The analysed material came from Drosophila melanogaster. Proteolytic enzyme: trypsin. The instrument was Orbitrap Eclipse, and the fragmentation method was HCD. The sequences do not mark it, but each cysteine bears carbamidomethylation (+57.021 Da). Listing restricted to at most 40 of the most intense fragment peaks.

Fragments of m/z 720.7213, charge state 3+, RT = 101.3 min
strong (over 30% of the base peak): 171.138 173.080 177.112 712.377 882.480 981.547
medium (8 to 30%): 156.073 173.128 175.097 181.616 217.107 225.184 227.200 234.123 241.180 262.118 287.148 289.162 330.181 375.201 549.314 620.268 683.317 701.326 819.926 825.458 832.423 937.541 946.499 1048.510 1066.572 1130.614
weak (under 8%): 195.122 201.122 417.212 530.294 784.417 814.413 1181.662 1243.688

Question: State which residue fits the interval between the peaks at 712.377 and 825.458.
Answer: It works out to 113.081, which fits leucine or isoleucine (L/I) (residue mass 113.084).

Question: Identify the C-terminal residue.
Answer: R, arginine.

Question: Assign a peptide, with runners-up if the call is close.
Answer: VCATTSVLFSLVGLYFLNR (0.99)

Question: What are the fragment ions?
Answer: 882.48: y7; 981.55: y8; 712.38: y5; 173.13: internal SL-CO; 825.46: y6; 549.31: y4; 832.42: b8; 1048.51: b10-H2O; 701.33: b7-H2O; 620.27: b6; 289.16: y2; 375.20: internal FLN; 1181.66: y10; 814.41: b8-H2O; 201.12: internal SL

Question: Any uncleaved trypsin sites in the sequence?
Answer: No missed sites.

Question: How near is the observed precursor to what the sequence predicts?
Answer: Calc. m/z 720.7222, error -1.3 ppm.

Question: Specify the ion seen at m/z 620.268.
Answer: m/z 620.268: b6, the first 6 residues (VCATTS), charge 1+.